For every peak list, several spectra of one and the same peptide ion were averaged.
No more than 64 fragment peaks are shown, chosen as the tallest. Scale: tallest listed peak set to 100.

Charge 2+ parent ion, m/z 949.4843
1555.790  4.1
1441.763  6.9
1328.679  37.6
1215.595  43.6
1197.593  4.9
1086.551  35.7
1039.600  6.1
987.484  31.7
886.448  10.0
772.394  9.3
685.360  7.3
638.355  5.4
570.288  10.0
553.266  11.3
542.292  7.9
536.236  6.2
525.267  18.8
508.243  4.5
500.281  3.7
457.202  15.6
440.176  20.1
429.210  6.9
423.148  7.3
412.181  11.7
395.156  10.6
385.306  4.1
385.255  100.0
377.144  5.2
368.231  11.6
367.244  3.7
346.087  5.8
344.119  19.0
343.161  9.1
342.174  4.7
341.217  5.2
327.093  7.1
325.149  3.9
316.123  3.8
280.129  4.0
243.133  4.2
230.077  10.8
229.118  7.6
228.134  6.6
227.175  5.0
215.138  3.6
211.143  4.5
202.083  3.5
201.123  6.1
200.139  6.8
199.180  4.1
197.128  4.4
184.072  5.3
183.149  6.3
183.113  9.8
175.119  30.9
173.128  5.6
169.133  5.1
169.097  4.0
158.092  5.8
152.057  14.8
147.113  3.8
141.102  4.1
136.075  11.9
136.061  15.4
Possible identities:
1) LN[Deamidated]NNLLEVTNSGQDPLR (70%)
2) LNN[Deamidated]NLLEVTNSGQDPLR (25%)
The doubt is over which residue is modified.
Protein: Uncharacterized lipoprotein GfcB (gfcB, P75884) | Protein's organism: Escherichia coli
Ions assigned (first sequence):
385.26 y3
1215.60 y11
1328.68 y12
1086.55 y10
987.48 y9
175.12 y1
440.18 b4-NH3
344.12 N[Deamidated]NN internal
457.20 b4
368.23 y3-NH3
553.27 b5-NH3
230.08 N[Deamidated]N internal
570.29 b5
772.39 y7
343.16 b3
542.29 a5
229.12 b2
685.36 y6
1441.76 y13
429.21 a4
200.14 NL-CO internal
228.13 NL internal
183.15 PL-CO internal
201.12 a2
158.09 y1-NH3
184.07 NS-H2O internal
341.22 NLL internal
227.18 LL internal
1197.59 y11-H2O
342.17 NNL internal
211.14 PL internal
243.13 LE internal
199.18 LL-CO internal
325.15 b3-H2O
500.28 y4
367.24 y3-H2O
215.14 LE-CO internal
202.08 NS internal

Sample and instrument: organism=Escherichia coli. The fragmentation method was HCD.